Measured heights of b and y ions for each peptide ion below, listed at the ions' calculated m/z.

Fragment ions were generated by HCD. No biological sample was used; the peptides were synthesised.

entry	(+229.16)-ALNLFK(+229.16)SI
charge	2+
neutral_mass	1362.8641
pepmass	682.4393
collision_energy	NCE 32
M/Z, RA, label
301.207, 88, b1
414.291, 61, b2
528.334, 57, b3
573.376, 100, b6++
576.392, 36, y3
616.892, 100, b7++
641.418, 50, b4
723.460, 60, y4
788.487, 27, b5
836.544, 26, y5
950.587, 46, y6
1063.671, 40, y7

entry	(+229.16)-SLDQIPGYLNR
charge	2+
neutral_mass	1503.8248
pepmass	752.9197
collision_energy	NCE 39
M/Z, RA, label
175.119, 47, y1
289.162, 8, y2
317.202, 41, b1
402.246, 6, y3
430.286, 15, b2
545.313, 100, b3
565.309, 3, y4
622.331, 4, y5
673.372, 91, b4
719.383, 62, y6
786.456, 56, b5
832.468, 9, y7
883.509, 1, b6
940.530, 10, b7
960.526, 41, y8
1075.553, 11, y9
1103.593, 6, b8
1188.637, 6, y10
1216.677, 2, b9

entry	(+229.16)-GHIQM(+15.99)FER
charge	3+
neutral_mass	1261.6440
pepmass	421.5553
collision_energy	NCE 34
M/Z, RA, label
175.119, 20, y1
212.629, 16, b2++
226.119, 2, y3++
269.171, 3, b3++
287.192, 23, b1
304.162, 5, y2
333.200, 11, b4++
406.718, 2, b5++
424.251, 100, b2
451.230, 15, y3
537.335, 15, b3
598.265, 4, y4
665.393, 2, b4
726.324, 3, y5

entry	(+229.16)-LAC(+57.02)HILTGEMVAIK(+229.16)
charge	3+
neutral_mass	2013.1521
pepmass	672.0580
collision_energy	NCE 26
M/Z, RA, label
343.254, 2, b1
356.194, 36, b4++
376.276, 35, y1
412.736, 48, b5++
469.278, 37, b6++
489.360, 39, y2
519.802, 22, b7++
539.312, 9, y8++
548.313, 13, b8++
560.397, 70, y3
574.322, 4, b3
595.854, 1, y9++
612.834, 100, b9++
652.396, 1, y10++
659.465, 42, y4
678.354, 83, b10++
711.381, 17, b4
727.888, 55, b11++
763.407, 42, b12++
790.506, 22, y5
819.949, 8, b13++
824.465, 10, b5
919.548, 9, y6
937.549, 6, b6
976.570, 22, y7
1038.597, 1, b7
1077.618, 23, y8
1190.702, 13, y9
1224.661, 2, b9
1355.701, 1, b10

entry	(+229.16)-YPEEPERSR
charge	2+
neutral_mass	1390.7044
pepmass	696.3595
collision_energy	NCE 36
M/Z, RA, label
175.119, 21, y1
262.151, 15, y2
393.234, 100, b1
418.252, 19, y3
490.286, 4, b2
500.246, 24, y8++
565.788, 13, b7++
609.304, 11, b8++
619.329, 22, b3
644.347, 29, y5
748.371, 47, b4
773.390, 12, y6
974.467, 13, b6
999.485, 61, y8

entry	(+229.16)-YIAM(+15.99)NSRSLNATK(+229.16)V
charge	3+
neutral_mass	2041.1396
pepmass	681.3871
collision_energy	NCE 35
M/Z, RA, label
393.234, 100, b1
475.344, 33, y2
506.318, 67, b2
576.392, 67, y3
577.355, 33, b3
647.429, 67, y4
761.472, 33, y5
961.588, 33, y7

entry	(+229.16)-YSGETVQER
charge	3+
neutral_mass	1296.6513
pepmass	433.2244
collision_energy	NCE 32
M/Z, RA, label
175.119, 36, y1
266.148, 13, y4++
304.162, 25, y2
316.672, 8, y5++
432.220, 100, y3
480.266, 59, b2
531.289, 66, y4
537.287, 67, b3
632.336, 92, y5
666.330, 36, b4
767.377, 10, b5
818.400, 14, y7

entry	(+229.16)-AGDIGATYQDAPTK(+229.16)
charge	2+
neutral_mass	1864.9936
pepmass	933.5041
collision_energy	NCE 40
M/Z, RA, label
301.207, 16, b1
358.229, 8, b2
376.276, 27, y1
473.256, 100, b3
477.323, 8, y2
574.376, 55, y3
586.340, 15, b4
643.361, 25, b5
645.413, 45, y4
714.398, 19, b6
760.440, 7, y5
815.446, 12, b7
888.499, 3, y6
978.509, 5, b8
1051.562, 2, y7
1106.568, 4, b9
1152.610, 2, y8
1221.595, 16, b10
1280.668, 2, y10
1292.632, 2, b11